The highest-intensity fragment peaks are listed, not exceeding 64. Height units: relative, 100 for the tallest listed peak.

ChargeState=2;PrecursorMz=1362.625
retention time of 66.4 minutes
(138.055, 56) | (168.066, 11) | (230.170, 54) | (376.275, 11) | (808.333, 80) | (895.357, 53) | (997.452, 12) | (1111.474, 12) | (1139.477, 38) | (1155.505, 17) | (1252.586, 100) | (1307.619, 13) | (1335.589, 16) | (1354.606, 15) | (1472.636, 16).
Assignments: 230.17: intact tag, 376.28: y1, 808.33: b5, 895.36: b6, 997.45: y6, 1139.48: b8, 1155.51: y8, 1252.59: y9, 1335.59: b10, 1472.64: b11
Top candidate: [+229.1629]-SC[+57.0215]ESDSPFPVHPGTAEC[+57.0215]C[+57.0215]TK[+229.1629]
Confidence: highly likely, 90%
Formula: C108[13C]8H180N28[15N]2O39S3; Matched intensity: 79%; Backbone bonds with an ion: 8 of 19; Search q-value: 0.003; Protein's organism: Felis catus; Observed mass: 2723.235 Da; Stretches of unproven order: S1-D5, P7-F8, P9-V10, G13-T14, A15-T19

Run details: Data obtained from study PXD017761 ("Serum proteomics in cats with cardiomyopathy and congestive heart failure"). The specimen is from Felis catus. The study looks for serum protein biomarkers of feline primary cardiomyopathy with congestive heart failure. Serum from cats with cardiomyopathy and congestive heart failure, cats with asymptomatic cardiomyopathy and healthy cats was compared by TMT-based quantitative proteomics. Each run is a TMT sixplex pool of five samples plus a pooled internal standard. The sample: material: serum. The protease here was trypsin. Measured on Q Exactive.